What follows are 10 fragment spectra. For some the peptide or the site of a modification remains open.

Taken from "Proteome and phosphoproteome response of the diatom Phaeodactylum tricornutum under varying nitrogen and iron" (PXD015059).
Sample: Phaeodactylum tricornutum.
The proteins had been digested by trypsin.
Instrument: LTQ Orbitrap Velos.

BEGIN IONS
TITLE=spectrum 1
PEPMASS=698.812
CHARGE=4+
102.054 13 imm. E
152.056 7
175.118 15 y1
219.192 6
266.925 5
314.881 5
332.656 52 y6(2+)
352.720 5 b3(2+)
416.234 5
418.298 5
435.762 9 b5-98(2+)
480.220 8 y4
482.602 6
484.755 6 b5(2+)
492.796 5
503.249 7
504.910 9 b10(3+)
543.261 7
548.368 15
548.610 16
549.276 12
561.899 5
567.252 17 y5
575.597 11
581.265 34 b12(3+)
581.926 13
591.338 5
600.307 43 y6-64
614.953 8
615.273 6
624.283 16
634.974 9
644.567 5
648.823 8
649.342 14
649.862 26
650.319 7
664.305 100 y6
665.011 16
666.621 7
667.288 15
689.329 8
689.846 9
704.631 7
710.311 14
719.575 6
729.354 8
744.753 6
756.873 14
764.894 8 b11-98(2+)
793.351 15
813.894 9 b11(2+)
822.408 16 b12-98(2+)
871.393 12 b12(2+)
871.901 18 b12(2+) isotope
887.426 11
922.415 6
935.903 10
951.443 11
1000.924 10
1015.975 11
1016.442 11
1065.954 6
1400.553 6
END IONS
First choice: [+304.2054]-SRRPS[+79.9663]PNFADNDQEQPSAM[+15.9949]SR picked at isotope +2 - 40% or [+304.2054]-S[+79.9663]RRPSPNFADNDQEQ[+0.9840]PSAM[+15.9949]SR picked at isotope +1 - 35% or [+304.2054]-S[+79.9663]RRPSPNFADNDQEQPSAM[+15.9949]SR picked at isotope +2 - 5%
Source protein: Uncharacterized protein (PTTT1_LOCUS19151, A0A8J9X2U3)
Protein positions: 667-687
Measured neutral mass: 2791.219 Da (M+2 peak)

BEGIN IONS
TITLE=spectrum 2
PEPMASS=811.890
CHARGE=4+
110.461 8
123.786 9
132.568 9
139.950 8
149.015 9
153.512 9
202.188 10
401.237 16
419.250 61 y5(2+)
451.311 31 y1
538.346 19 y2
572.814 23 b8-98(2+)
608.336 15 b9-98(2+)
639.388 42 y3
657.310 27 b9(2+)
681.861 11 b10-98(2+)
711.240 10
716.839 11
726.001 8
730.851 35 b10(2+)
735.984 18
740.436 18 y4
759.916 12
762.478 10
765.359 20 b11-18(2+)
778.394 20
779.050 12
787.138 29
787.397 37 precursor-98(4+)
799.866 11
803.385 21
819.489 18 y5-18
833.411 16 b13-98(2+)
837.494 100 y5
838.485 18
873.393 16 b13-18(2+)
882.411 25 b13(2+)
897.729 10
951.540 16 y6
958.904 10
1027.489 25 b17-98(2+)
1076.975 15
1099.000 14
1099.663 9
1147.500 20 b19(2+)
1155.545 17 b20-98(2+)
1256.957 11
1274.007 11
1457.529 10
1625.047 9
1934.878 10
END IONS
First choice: [+304.2054]-AS[+79.9663]REDLSVAFSSEN[+0.9840]GTDAANPTTSK[+304.2054] - 75% or [+304.2054]-ASREDLS[+79.9663]VAFSSENGTDAANPTTSK[+304.2054] picked at isotope +1 - 10%
Source protein: Uncharacterized protein (PTTT1_LOCUS11125, A0A8J9S2C5)
Protein positions: 38-62
Measured neutral mass: 3243.531 Da

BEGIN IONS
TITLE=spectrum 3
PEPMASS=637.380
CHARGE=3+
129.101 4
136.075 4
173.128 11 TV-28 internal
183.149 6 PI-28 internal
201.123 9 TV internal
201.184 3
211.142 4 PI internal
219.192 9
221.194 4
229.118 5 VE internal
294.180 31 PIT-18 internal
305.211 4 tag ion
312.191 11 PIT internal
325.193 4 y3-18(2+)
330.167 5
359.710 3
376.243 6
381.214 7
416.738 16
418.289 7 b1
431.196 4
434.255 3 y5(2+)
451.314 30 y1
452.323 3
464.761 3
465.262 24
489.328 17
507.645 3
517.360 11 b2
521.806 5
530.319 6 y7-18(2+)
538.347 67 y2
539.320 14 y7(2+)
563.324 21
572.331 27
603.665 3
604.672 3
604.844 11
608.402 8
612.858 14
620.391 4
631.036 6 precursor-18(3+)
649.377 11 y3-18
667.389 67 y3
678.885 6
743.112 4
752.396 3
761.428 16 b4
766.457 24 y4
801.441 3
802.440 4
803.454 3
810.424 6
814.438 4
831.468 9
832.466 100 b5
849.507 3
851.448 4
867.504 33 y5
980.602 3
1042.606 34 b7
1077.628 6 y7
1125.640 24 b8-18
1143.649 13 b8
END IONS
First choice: [+304.2054]-LVEDAPITVESK[+304.2054] picked at isotope +1 - 99%
Theoretical neutral mass: 1908.1029 Da
Source protein: Arsenite methyltransferase (PHATRDRAFT_39627, B7G968)
Protein positions: 266-277
Measured neutral mass: 1909.118 Da (M+1 peak)
Order not fixed by the main ion series: E3-D4, P6-I7

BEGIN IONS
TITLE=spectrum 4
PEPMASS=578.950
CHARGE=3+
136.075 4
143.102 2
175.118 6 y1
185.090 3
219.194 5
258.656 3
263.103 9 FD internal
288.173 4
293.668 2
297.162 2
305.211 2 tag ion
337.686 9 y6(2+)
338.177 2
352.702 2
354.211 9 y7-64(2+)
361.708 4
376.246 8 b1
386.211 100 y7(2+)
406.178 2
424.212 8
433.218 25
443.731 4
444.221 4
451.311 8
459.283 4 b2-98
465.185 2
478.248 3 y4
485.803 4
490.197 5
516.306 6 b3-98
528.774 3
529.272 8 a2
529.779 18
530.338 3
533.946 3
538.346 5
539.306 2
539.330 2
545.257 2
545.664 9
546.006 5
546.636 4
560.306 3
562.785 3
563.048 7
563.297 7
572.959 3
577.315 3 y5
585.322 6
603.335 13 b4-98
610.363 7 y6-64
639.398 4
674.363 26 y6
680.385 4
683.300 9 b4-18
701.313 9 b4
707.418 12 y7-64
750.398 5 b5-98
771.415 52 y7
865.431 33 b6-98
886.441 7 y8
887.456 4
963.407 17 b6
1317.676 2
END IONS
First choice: [+304.2054]-AT[+79.9663]GSFDPPVM[+15.9949]GVR picked at isotope +1 - 98%
Theoretical neutral mass: 1732.8162 Da
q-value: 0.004
Source protein: ubiquitinyl hydrolase 1 (PHATRDRAFT_42571, B7FNS9)
Protein positions: 324-336
Measured neutral mass: 1733.828 Da (M+1 peak)
Order not fixed by the main ion series: T2-S4, M10-V12

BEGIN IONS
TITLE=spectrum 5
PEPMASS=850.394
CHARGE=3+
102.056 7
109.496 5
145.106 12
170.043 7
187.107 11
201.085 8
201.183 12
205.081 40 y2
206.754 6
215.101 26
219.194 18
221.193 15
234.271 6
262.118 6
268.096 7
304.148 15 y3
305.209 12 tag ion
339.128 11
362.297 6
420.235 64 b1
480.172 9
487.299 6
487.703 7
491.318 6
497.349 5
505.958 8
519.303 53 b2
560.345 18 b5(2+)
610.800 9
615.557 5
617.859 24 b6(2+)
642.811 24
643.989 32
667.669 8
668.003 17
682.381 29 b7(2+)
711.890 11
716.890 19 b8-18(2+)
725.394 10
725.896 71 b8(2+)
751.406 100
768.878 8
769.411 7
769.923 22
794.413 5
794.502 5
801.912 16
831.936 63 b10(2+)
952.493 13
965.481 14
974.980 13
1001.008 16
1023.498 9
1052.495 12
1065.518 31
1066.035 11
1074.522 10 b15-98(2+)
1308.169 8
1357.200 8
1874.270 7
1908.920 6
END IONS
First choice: [+304.2054]-DVPAK[+304.2054]DESPDTS[+79.9663]DAEVDA - 55% or [+304.2054]-DVPAK[+304.2054]DESPDT[+79.9663]SDAEVDA - 30% or [+304.2054]-DVPAK[+304.2054]DES[+79.9663]PDTSDAEVDA - 15%
Source protein: Uncharacterized protein (PHATRDRAFT_47667, B7G4H1)
Protein positions: 589-606
Measured neutral mass: 2548.160 Da

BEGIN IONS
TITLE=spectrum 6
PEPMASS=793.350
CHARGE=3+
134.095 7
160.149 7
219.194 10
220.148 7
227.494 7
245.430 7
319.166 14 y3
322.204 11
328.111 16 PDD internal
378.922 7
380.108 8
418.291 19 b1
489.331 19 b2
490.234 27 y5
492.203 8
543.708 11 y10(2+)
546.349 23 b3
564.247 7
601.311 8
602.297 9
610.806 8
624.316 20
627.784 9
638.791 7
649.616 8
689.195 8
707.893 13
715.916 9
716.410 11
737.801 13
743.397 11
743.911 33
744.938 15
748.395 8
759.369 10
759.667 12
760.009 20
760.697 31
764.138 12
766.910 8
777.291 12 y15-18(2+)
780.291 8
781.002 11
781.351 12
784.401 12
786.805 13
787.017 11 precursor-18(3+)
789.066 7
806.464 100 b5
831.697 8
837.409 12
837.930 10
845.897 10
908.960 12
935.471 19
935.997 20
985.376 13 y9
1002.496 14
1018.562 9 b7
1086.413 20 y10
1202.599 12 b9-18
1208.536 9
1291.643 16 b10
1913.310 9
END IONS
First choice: [+304.2054]-LAGPYPDDSATDNS[+79.9663]VGNGSR picked at isotope +1 - 70% or [+304.2054]-LAGPYPDDSAT[+79.9663]DNSVGNGSR picked at isotope +1 - 10%
Measured neutral mass: 2377.028 Da (M+1 peak)

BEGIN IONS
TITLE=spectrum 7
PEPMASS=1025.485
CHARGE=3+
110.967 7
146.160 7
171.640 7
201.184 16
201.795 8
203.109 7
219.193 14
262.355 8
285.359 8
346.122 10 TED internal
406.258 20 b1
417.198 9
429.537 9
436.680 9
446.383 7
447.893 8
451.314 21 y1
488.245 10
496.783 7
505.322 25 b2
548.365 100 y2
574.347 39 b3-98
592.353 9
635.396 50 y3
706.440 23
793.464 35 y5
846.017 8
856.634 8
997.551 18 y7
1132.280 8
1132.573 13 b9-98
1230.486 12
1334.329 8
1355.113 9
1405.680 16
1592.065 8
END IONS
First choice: [+304.2054]-TVS[+79.9663]PTSGSESGQSATEDAGFSASPK[+304.2054] picked at isotope +1 - 30% or [+304.2054]-TVSPTS[+79.9663]GSESGQSATEDAGFSASPK[+304.2054] picked at isotope +1 - 20% or [+304.2054]-TVSPT[+79.9663]SGSESGQSATEDAGFSASPK[+304.2054] picked at isotope +1 - 15% or [+304.2054]-TVSPTSGS[+79.9663]ESGQSATEDAGFSASPK[+304.2054] picked at isotope +1 - 10%
Measured neutral mass: 3073.433 Da (M+1 peak)

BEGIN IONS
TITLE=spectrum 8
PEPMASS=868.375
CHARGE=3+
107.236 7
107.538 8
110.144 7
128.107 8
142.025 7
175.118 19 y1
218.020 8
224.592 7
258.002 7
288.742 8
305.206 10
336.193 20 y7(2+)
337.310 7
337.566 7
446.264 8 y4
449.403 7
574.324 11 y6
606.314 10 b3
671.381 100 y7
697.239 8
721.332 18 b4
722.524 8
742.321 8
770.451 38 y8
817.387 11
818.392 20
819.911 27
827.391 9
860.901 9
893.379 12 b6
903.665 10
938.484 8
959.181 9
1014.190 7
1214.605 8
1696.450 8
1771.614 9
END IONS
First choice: [+304.2054]-ADDDGDT[+79.9663]EGDDDNIVPGAVTAR picked at isotope +1 - 85%
Theoretical neutral mass: 2601.1022 Da
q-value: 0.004
Source protein: Uncharacterized protein (PHATRDRAFT_49212, B7G9U8)
Protein positions: 222-243
Measured neutral mass: 2602.103 Da (M+1 peak)
Order not fixed by the main ion series: A1-D3, G5-D6, T7-I14, G17-A18, V19-A21

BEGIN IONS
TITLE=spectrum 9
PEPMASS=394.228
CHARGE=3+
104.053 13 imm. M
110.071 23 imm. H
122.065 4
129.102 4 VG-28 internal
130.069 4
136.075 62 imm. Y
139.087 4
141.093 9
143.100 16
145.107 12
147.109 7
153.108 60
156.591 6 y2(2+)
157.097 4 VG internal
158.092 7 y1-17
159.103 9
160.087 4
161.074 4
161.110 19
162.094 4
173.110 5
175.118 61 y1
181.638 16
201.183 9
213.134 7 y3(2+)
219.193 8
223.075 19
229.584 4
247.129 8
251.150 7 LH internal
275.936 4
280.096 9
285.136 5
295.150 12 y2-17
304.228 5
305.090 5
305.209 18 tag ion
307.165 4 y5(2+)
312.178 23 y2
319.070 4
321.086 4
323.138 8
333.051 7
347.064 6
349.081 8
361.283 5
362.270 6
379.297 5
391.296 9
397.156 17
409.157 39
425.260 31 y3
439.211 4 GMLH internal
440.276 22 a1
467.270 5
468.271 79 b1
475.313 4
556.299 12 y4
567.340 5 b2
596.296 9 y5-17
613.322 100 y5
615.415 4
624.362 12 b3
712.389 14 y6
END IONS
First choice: [+304.2054]-YVGMLHR picked at isotope +1 - 99%
Theoretical neutral mass: 1178.6537 Da
Source protein: Ferredoxin--nitrite reductase, chloroplastic (PTTT1_LOCUS13892, A0A8J9SIH4)
Protein positions: 4-10
Measured neutral mass: 1179.662 Da (M+1 peak)
Order not fixed by the main ion series: none

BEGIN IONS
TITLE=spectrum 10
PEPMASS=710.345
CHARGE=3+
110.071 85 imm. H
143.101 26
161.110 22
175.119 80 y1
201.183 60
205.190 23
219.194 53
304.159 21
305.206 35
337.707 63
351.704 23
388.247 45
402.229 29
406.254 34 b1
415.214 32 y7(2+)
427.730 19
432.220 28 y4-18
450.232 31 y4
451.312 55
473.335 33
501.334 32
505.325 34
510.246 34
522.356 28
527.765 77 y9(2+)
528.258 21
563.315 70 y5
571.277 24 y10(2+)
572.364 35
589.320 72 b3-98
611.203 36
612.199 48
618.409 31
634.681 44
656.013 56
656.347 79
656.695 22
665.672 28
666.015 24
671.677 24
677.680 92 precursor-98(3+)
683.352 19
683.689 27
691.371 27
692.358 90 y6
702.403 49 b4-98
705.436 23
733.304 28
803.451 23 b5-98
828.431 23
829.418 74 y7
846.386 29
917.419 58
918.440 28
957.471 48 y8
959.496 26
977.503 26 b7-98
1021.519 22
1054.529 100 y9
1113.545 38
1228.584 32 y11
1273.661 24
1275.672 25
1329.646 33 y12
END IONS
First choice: [+304.2054]-TNS[+79.9663]ITSSPQHQ[+0.9840]LSTSR - 85%
Theoretical neutral mass: 2128.0104 Da
Source protein: Uncharacterized protein (PTTT1_LOCUS12879, A0A8J9X1Q0)
Protein positions: 113-128
Measured neutral mass: 2128.013 Da
Order not fixed by the main ion series: N2-I4, S13-S15